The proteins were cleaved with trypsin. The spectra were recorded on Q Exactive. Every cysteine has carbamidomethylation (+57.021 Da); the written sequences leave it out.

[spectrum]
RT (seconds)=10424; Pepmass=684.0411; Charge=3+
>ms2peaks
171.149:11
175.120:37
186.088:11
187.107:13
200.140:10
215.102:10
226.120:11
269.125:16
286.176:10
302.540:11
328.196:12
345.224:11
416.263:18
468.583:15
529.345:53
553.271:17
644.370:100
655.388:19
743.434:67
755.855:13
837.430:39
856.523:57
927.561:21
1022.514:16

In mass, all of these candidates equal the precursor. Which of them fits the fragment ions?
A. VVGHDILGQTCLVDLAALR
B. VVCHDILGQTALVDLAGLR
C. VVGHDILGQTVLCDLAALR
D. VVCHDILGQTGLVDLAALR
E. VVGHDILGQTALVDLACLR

VVCHDILGQTALVDLAGLR, option B.

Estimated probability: 99%
Fragment ions:
175.120,y1+
345.224,y3+
416.263,y4+
529.345,y5+
644.370,y6+
743.434,y7+
856.523,y8+
927.561,y9+
837.430,b7+
1022.514,b9+
328.196,y3-NH3+
655.388,y13-NH3++
553.271,b10-H2O++
171.149,a2+
186.088,internal GQ
187.107,internal VD-CO
215.102,internal VD
286.176,internal TAL